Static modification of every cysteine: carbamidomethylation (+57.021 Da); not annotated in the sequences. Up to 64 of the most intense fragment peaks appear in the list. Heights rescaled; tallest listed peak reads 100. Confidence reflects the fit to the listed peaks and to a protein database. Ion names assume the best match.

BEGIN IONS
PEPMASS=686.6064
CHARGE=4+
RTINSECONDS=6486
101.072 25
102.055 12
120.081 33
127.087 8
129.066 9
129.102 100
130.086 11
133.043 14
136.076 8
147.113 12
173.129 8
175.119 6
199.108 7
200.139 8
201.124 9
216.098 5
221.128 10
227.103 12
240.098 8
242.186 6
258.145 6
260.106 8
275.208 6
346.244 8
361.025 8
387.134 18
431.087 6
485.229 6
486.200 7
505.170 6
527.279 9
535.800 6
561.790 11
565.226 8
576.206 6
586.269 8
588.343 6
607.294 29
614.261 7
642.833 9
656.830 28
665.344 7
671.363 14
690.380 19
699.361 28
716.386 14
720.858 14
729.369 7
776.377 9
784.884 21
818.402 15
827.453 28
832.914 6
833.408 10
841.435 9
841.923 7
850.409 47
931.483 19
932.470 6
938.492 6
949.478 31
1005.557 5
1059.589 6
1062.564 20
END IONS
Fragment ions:
147.113,y1
275.208,y2
346.244,y3
690.380,y6
850.409,y7
949.478,y8
1062.564,y9
716.386,y12++
485.229,b4
699.361,b6
827.453,b7
527.279,b9++
607.294,b10++
656.830,b11++
720.858,b12++
784.884,b13++
841.435,b14++
129.102,y1-H2O
130.086,y1-NH3
776.377,b13-NH3++
832.914,b14-NH3++
938.492,b16-H2O++
671.363,a6
199.108,internal PE-CO
200.139,internal AK
216.098,internal SQ
227.103,internal PE
242.186,internal LK
260.106,internal CV
387.134,internal PEC
486.200,internal PECV
505.170,internal CSQE
614.261,internal PECVQ
101.072,Q immonium
102.055,E immonium
133.043,C(cam) immonium
833.408,b14-NH3++ M+1
Ranking:
#1 RPACTLKPECVQQLLVCSQEAKK (0.99)
Elemental formula: C115H199N35O36S3; Calculated monoisotopic mass: 2742.3979 Da; Mass error: -0.5 ppm

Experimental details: Source organism: Homo sapiens. Proteolysis was carried out with trypsin. The peptide ions were fragmented by HCD.